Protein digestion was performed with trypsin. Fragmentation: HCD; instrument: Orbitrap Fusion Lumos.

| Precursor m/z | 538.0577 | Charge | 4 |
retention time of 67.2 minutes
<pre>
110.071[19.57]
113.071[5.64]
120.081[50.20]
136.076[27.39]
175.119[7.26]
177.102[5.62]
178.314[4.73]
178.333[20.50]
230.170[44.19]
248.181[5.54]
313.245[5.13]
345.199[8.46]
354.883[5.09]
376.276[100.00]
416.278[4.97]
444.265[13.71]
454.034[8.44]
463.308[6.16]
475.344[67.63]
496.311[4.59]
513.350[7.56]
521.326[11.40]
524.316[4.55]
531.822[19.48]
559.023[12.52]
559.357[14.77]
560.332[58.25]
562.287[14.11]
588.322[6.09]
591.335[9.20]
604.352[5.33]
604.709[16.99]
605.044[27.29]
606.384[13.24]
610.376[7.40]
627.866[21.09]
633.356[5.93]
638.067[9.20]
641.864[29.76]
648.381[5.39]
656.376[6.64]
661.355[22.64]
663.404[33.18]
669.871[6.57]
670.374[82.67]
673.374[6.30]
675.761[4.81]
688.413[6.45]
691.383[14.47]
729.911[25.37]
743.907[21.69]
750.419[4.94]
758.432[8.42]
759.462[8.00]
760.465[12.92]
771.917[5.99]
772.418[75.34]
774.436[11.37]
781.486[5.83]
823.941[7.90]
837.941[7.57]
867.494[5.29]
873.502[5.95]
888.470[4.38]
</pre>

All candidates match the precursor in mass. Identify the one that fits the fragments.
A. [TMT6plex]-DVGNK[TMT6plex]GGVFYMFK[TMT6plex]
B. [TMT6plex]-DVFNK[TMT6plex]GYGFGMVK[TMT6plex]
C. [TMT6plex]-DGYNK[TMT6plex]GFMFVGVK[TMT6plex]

Best fit: B
b and y ions matched to peaks: 3 for A, 15 for B and 4 for C.

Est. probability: 99%
Fragment ions:
376.276,y1
475.344,y2
606.384,y3
663.404,y4
867.494,y6
345.199,b1
444.265,b2
591.335,b3
531.822,b5++
560.332,b6++
641.864,b7++
670.374,b8++
743.907,b9++
772.418,b10++
837.941,b11++
633.356,b7-NH3++
120.081,imm. F
136.076,imm. Y
230.170,tag ion